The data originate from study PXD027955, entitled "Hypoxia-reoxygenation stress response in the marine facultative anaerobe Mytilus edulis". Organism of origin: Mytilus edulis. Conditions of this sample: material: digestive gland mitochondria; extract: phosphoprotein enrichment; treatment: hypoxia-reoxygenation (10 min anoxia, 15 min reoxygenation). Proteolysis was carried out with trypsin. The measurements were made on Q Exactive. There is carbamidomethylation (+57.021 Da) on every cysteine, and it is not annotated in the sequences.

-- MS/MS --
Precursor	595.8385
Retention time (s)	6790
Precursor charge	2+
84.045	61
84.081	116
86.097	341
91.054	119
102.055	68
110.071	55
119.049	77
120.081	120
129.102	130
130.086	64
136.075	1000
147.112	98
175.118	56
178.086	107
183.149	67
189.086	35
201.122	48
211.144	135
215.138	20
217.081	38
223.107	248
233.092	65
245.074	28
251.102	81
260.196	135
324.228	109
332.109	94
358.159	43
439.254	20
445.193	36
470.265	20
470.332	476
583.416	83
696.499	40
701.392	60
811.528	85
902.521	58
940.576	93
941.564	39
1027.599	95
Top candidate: YSEDLLPLLK (confidence 99%)
Mods: none
Calculated mass: 1189.6594 Da
Precursor mass error: +2.5 ppm
Intensity explained: 83%
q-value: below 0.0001
Protein: FAAH2 (MEDL_12711, A0A8S3QMI2)
Protein positions: 253-262
Observed mass: 1189.662 Da
Residues whose order the peaks leave open: P7-L8
Peak annotations:
84.045: immonium E-H2O
84.081: immonium K-NH3
86.097: immonium L/I
102.055: immonium E
129.102: y1-H2O
130.086: y1-NH3
136.075: immonium Y
147.112: y1
183.149: int. LP-CO
189.086: int. SE-CO
211.144: int. LP
217.081: int. SE
223.107: a2
233.092: b2-H2O
245.074: int. ED
251.102: b2
260.196: y2
324.228: int. LLP
332.109: int. SED
358.159: int. EDL
439.254: int. DLLP
445.193: int. SEDL
470.332: y4
583.416: y5
696.499: y6
811.528: y7
940.576: y8
1027.599: y9